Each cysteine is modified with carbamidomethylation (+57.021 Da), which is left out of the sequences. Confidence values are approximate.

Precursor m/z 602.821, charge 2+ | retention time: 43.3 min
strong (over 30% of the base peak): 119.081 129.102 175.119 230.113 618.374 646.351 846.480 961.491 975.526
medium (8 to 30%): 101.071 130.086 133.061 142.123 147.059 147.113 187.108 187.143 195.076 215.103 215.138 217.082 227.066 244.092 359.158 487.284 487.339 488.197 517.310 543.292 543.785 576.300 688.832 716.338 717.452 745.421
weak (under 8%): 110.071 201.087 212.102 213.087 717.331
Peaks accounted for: 175.119 -> y1 +R, 487.339 -> y4 +ALK, 618.374 -> y5 +M, 846.480 -> y7 +EV, 975.526 -> y8 +E, 230.113 -> b2 +TQ, 359.158 -> b3 +E, 488.197 -> b4 +E, 543.292 -> y9-18(2+), 543.785 -> y9-17(2+), 212.102 -> b2-18, 213.087 -> b2-17, 101.071 -> imm(Q)
Match: TQEEVMALKR 99%
Mods: none; Theoretical neutral mass: 1203.6282 Da; Matched intensity: 45%; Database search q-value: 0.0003; Measured neutral mass: 1203.627 Da; Order not shown by the fragments: T1-Q2, A7-K9

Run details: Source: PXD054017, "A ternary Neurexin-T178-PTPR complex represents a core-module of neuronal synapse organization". Species in the dataset: Mus musculus and Rattus norvegicus. Recorded for this sample: material: brain membrane fraction; treatment: none (input membranes); method: Q Exactive HF-X, HCD top25. Digestion of the proteins employed trypsin. The method of fragmentation was HCD.